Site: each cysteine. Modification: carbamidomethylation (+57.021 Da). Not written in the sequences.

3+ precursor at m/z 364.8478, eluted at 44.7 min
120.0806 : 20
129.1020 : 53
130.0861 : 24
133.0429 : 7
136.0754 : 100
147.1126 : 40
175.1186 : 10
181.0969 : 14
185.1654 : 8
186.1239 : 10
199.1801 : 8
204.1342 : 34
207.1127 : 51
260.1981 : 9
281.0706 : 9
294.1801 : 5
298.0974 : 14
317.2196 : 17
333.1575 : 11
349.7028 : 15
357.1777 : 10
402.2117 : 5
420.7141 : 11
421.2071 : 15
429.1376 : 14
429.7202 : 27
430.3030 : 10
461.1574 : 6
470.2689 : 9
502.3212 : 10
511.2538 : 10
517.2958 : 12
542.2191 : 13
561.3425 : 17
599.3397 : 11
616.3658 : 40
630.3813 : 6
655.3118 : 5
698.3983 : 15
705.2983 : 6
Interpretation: AYCHMLLGK (prob. 0.99)
Modifications: only the fixed ones
Chemical formula: C48H77N13O12S2
Error: -3.7 ppm
Share of listed intensity explained: 69%
Bond coverage: 8 of 8
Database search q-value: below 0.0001
Protein: Protein SGT1 homolog (Sugt1, A0A8C2MWC2)
Species: Cricetulus griseus
Ion assignments: 136.0754: imm(Y) | 129.1020: y1-H2O | 207.1127: a2 | 147.1126: y1 | 204.1342: y2 | 429.7202: y7(2+) | 130.0861: y1-NH3 | 317.2196: y3 | 561.3425: y5 | 349.7028: y6(2+) | 421.2071: y7-NH3(2+) | 698.3983: y6 | 429.1376: CHM internal | 298.0974: CH internal | 542.2191: CHML internal | 511.2538: y8(2+) | 430.3030: y4 | 186.1239: y2-H2O | 133.0429: imm(C(cam)) | 461.1574: YCH internal

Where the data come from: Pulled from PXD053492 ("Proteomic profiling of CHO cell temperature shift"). In terms of species, the sample is from Cricetulus griseus. Sample details: strain: CHO-K1 (monoclonal antibody producing); material: cells; medium: SFM-II; treatment: 37 °C (no shift). Enzymatic digestion was performed using trypsin. Tandem mass spectra were obtained on Orbitrap Eclipse by means of HCD fragmentation.